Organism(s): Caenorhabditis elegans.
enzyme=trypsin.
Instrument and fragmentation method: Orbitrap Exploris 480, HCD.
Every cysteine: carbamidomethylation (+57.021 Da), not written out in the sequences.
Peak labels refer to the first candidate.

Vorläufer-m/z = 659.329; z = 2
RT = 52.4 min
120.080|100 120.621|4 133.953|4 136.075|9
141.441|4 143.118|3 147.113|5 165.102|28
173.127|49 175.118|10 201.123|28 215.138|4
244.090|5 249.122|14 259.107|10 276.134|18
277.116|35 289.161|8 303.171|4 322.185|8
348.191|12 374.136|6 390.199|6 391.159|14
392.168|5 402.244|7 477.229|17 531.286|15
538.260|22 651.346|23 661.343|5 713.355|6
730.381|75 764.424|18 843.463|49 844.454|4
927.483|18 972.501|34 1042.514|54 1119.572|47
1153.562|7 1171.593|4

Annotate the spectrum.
{"175.118": "y1 +R", "322.185": "y2 +F", "538.260": "y4 +SE", "651.346": "y5 +L", "764.424": "y6 +L", "927.483": "y7 +Y", "1042.514": "y8 +D", "276.134": "b2 +FQ", "391.159": "b3 +D", "1153.562": "y9-NH3", "259.107": "b2-NH3", "374.136": "b3-NH3", "173.127": "int. LS-CO", "201.123": "int. LS", "244.090": "int. QD", "249.122": "int. EF-CO", "277.116": "int. EF", "477.229": "int. LSEF", "120.080": "imm. F", "136.075": "imm. Y"}

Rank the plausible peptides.
- FQDYLLSEFR: confident

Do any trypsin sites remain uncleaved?
Count: 0.